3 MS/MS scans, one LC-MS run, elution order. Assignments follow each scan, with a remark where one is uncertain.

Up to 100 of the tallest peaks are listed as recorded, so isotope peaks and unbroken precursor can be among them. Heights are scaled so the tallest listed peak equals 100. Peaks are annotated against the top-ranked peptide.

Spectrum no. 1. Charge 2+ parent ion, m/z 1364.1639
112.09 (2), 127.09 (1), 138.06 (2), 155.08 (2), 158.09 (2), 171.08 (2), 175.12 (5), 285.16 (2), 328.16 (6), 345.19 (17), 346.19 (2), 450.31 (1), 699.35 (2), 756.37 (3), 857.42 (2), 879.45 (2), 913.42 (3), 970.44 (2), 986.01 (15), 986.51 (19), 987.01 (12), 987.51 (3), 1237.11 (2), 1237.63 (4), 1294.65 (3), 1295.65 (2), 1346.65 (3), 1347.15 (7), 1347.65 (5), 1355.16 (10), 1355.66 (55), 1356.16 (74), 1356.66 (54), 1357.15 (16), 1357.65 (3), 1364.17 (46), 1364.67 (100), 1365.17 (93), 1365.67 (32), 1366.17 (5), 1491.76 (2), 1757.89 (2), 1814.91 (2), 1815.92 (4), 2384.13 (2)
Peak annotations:
1364.67: parent++ isotope
1365.17: parent++ 2nd isotope
1356.16: parent-NH3++ isotope
1355.66: parent-NH3++
1356.66: parent-NH3++ 2nd isotope
1364.17: parent++
1365.67: parent++ 3rd isotope
986.51: y21++ isotope
345.19: y3
1357.15: parent-NH3++ 3rd isotope
986.01: y21++
987.01: y21++ 2nd isotope
1355.16: parent-H2O++
328.16: y3-NH3
175.12: y1
1237.63: y13
987.51: y21++ 3rd isotope
756.37: y8
1294.65: y14
913.42: b10
1757.89: y19
171.08: internal P[Oxidation]G
346.19: y3 isotope
1295.65: y14 isotope
112.09: immonium R-NH3
155.08: internal GP
970.44: b11
699.35: y7
1814.91: y20
857.42: y9
158.09: a2
879.45: y19++
127.09: internal GP-CO
Possible peptides:
* QGAP[Oxidation]GASGDRGPP[Oxidation]GPVGPP[Oxidation]GLTGPAGEP[Oxidation]GR, 35%

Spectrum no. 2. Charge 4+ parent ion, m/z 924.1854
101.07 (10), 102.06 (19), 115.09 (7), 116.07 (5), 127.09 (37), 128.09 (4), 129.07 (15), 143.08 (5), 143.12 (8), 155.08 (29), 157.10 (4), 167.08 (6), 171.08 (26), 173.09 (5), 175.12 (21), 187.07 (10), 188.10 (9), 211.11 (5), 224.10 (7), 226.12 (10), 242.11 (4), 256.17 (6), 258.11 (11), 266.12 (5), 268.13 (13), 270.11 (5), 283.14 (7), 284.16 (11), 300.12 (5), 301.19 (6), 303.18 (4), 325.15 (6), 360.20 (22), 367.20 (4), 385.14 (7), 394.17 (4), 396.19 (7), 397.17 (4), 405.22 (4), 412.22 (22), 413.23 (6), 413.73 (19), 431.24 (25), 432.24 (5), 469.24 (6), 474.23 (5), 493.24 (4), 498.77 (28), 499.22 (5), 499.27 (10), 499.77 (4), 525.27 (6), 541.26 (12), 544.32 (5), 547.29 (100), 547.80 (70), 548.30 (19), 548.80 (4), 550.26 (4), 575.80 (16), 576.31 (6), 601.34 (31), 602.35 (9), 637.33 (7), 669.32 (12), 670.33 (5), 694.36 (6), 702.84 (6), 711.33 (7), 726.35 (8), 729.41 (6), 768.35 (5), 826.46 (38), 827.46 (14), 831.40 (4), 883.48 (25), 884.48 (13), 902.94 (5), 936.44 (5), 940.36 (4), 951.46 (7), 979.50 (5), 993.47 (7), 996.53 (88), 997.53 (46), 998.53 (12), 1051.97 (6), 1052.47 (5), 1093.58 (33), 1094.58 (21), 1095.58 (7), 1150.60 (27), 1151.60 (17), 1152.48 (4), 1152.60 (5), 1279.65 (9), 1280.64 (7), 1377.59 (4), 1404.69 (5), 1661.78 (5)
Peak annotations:
547.29: y11++
996.53: y10
547.80: y11++ isotope
997.53: y10 isotope
826.46: y8
127.09: internal GP-CO
1093.58: y11
601.34: y6
155.08: internal GP
498.77: y10++
1150.60: y12
171.08: internal P[Oxidation]G
883.48: y9
431.24: y4
412.22: internal P[Oxidation]GLQ
360.20: y3
175.12: y1
1094.58: y11 isotope
548.30: y11++ 2nd isotope
413.73: y8++
102.06: immonium E
1151.60: y12 isotope
575.80: y12++
129.07: b2
827.46: y8 isotope
268.13: internal GPP[Oxidation]
884.48: y9 isotope
669.32: b7
998.53: y10 2nd isotope
541.26: b6
284.16: internal P[Oxidation]GL
258.11: b3
101.07: a2
499.27: y10++ isotope
187.07: internal GE
226.12: internal PQ
1279.65: y13
602.35: y6 isotope
726.35: b8
951.46: b11
283.14: internal QGP
1280.64: y13 isotope
224.10: internal GPS-H2O
385.14: internal PGDD
1095.58: y11 2nd isotope
396.19: internal P[Oxidation]GPQ
413.23: y4-H2O
525.27: internal PP[Oxidation]GEK
325.15: internal GPP[Oxidation]G
576.31: y12++ isotope
1051.97: b23++
729.41: y7
469.24: internal P[Oxidation]GLQG
499.22: internal PSGAEG
1152.60: y12 2nd isotope
1661.78: b18
544.32: y5
670.33: b7 isotope
979.50: y10-NH3
143.08: internal P[Oxidation]G-CO
270.11: internal PGD
1052.47: b23++ isotope
211.11: internal PP[Oxidation]
300.12: internal GEP[Oxidation]
432.24: y4 isotope
831.40: b18++
405.22: y8-NH3++
128.09: internal GP-CO isotope
499.77: y10++ 2nd isotope
303.18: y2
242.11: internal GPS
397.17: internal PP[Oxidation]GE
493.24: internal PP[Oxidation]GPQ
550.26: internal PP[Oxidation]GPQG
548.80: y11++ 3rd isotope
Possible peptides:
* AGEP[Oxidation]GLQGPAGPP[Oxidation]GEKGEPGDDGPSGAEGPP[Oxidation]GPQGLAGQR, 70%

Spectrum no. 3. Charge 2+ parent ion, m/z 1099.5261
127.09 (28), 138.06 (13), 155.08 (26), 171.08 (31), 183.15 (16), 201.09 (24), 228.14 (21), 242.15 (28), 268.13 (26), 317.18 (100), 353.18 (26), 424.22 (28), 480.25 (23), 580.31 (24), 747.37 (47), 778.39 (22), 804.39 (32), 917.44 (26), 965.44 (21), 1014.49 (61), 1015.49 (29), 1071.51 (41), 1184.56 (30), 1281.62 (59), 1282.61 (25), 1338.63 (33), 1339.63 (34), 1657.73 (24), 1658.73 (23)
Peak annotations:
317.18: y3
1014.49: b11
1281.62: b14
747.37: y7
1071.51: y11
1339.63: y14 isotope
1338.63: y14
804.39: y8
171.08: internal P[Oxidation]G
1184.56: b13
1015.49: b11 isotope
127.09: internal GP-CO
424.22: b5-H2O
242.15: internal ALG
917.44: b10
268.13: internal GPP[Oxidation]
353.18: b4-H2O
155.08: internal GP
1282.61: b14 isotope
1657.73: y17
201.09: b2
580.31: b7-H2O
480.25: y4
1658.73: y17 isotope
228.14: internal GAV
Possible peptides:
* EALGAVGMMGPP[Oxidation]GPP[Oxidation]GPP[Oxidation]GYP[Oxidation]GK, 70%

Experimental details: The sample was prepared from Homo sapiens. Proteomes of human articular cartilage were compared between superficial, middle and deep zones. Cartilage came from osteoarthritis patients and from normal donors. The design supports zone comparisons within the cartilage. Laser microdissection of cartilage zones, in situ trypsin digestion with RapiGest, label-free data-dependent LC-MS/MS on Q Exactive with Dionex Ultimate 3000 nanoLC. Sample details: material: articular cartilage; extract: deep zone. The sample was digested using trypsin. The instrument used was Q Exactive.